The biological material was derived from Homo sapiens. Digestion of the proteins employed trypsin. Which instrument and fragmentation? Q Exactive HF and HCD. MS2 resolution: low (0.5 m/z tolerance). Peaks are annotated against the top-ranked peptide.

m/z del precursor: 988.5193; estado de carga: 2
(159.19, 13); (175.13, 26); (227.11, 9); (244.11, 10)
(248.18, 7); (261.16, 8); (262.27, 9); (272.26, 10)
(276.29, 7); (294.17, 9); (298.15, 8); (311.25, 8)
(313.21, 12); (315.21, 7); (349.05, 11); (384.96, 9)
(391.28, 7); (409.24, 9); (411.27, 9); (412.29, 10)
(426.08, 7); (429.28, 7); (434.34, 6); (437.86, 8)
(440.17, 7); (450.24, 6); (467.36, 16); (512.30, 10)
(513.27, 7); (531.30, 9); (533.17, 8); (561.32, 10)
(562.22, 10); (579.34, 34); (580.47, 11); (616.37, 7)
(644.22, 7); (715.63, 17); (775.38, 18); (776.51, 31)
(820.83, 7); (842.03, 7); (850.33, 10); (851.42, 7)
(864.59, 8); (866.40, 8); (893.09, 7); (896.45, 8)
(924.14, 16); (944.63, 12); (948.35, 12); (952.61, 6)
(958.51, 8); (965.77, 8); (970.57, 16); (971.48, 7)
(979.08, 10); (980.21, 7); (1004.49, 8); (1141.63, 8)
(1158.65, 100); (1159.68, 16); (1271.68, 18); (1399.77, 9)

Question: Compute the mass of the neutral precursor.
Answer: In daltons, 1975.024, from (m/z − 1.00728) × 2.

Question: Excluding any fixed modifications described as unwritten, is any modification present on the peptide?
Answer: Yes, it bears carbamidomethylation on C2.

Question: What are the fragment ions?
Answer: 175.13 [y1 +R], 411.27 [y3 +VH], 579.34 [y5 +PA], 948.35 [y9], 531.30 [y10^2 +L], 1158.65 [y11 +P], 1271.68 [y12 +L], 1399.77 [y14 +GA], 349.05 [b3 +TC[+57.0215]S], 294.17 [y2-H2O], 561.32 [y5-H2O], 562.22 [y5-NH3], 1141.63 [y11-NH3], 244.11 [b2-H2O], 580.47 [y5 iso1], 1159.68 [y11 iso1]

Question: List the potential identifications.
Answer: TC[+57.0215]SLDGALPLGAQIPAVHR (confident)

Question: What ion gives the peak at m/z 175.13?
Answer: m/z 175.13 is y1: the last residue (R), charge 1+.

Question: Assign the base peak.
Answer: m/z 1158.65 is identified as y11, representing the last 11 residues (PLGAQIPAVHR), charge 1+.

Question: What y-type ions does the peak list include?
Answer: y1, y3, y5, y9, y10, y11, y12 and y14.

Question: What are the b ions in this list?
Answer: b3.